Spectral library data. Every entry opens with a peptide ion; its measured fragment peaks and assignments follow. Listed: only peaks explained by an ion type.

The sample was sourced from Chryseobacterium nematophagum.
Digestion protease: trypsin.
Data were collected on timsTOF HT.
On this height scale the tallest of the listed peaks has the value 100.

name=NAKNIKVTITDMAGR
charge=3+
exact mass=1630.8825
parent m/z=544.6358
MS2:
384.740: 2% [b7++], 410.217: 3% [b4-H2O],
426.262: 3% [b8-H2O++], 426.746: 2% [b8-NH3++],
428.226: 8% [b4], 434.221: 26% [y4],
484.329: 4% [KNIK internal], 513.317: 6% [a5],
524.282: 5% [b5-NH3], 538.635: 2% [precursor-H2O+++],
538.966: 4% [precursor-NH3+++], 541.314: 13% [b5],
549.246: 38% [y5], 632.281: 3% [y6-H2O],
650.295: 100% [y6], 659.866: 3% [y12++],
669.407: 7% [b6], 750.460: 6% [b7-H2O],
751.445: 4% [b7-NH3], 759.429: 8% [y14++],
763.382: 36% [y7], 768.475: 7% [b7],
846.421: 3% [y8-H2O], 852.503: 3% [b8-NH3],
864.426: 51% [y8], 963.494: 13% [y9],
1091.589: 6% [y10], 1300.712: 3% [y12-H2O],
1446.818: 18% [y13]
END
Match probability: 0.99